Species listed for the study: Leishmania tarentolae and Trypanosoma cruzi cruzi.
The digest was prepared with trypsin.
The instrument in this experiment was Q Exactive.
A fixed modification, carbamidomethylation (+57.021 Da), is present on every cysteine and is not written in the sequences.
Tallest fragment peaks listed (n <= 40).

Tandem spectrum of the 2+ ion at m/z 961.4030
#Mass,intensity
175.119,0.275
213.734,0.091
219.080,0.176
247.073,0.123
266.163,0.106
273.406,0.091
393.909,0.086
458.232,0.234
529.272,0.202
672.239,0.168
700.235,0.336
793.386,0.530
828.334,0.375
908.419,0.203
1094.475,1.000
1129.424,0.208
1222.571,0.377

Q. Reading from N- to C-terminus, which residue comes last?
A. Arginine, symbol R.

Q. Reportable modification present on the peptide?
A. No, none.

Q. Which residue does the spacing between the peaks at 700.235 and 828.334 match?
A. That is a gap of 128.099, so it matches lysine (K) (residue mass 128.095).

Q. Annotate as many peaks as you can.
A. 175.119 (y1) | 219.080 (a2) | 247.073 (b2) | 266.163 (internal HK) | 458.232 (y4) | 529.272 (y5) | 672.239 (a6) | 700.235 (b6) | 793.386 (y7) | 828.334 (b7) | 908.419 (y8) | 1094.475 (y10) | 1129.424 (b10) | 1222.571 (y11)

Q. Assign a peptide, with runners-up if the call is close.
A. DMSDNHKGEDYTAGPER
Estimated probability: 99%
Next best: none found

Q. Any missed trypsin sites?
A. 1, C-terminal to K7.

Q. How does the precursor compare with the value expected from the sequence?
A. The expected m/z is 961.4027, making the error +0.3 ppm.

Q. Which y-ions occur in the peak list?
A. y1, y4, y5, y7, y8, y10 and y11.

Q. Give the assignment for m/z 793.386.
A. At m/z 793.386 the ion is y7, which denotes the last 7 residues (YTAGPER), charge 1+.